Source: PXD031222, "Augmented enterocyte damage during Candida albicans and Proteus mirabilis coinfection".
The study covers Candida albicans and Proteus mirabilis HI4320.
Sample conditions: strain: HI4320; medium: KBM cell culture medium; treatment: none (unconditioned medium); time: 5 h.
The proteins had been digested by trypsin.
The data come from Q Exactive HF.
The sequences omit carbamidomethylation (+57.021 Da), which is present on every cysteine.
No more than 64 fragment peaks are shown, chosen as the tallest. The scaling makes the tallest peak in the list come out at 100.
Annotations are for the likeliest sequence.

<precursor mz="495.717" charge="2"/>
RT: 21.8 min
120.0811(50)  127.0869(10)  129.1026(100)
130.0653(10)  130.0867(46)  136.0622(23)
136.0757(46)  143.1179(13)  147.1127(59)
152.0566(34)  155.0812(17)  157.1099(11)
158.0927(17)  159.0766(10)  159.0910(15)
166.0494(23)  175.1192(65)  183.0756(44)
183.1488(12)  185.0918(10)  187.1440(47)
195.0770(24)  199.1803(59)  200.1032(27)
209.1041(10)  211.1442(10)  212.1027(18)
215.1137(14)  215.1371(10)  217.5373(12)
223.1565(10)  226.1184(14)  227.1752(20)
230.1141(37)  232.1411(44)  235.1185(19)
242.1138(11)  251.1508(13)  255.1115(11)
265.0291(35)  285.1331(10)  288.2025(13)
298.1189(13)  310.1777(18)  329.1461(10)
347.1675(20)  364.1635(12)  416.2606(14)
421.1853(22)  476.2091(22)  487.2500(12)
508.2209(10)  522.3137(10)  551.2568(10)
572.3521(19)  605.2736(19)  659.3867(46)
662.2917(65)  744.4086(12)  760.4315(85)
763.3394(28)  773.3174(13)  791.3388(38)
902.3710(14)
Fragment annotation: y2 +RG = 232.1411, y3 +D = 347.1675, y4 +E = 476.2091, y5 +W = 662.2917, y6 +E = 791.3388, b2 +AQ = 200.1032, b3 +E = 329.1461, y2-NH3 = 215.1137, y6-H2O = 773.3174, y7-NH3 = 902.3710, b2-NH3 = 183.0756, Imm-W = 159.0910
Leading candidate: AQEWEDRG
Certainty: 0.99
Molecular formula: C41H59N13O16
Intensity explained: 20%
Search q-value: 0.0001
Source protein: Glycerol kinase (glpK, B4F166)
Position in protein: 503-510
Species: Proteus mirabilis
Neutral mass: 989.419 Da
Order taken from the database: A1-Q2, R7-G8
Apparently also in the isolation window: LITGPSGCGK [z=2] - y1 = 147.1127, b2 = 227.1752, y3 = 364.1635, y4 = 421.1853, y5 = 508.2209, y6 = 605.2736, y8 = 763.3394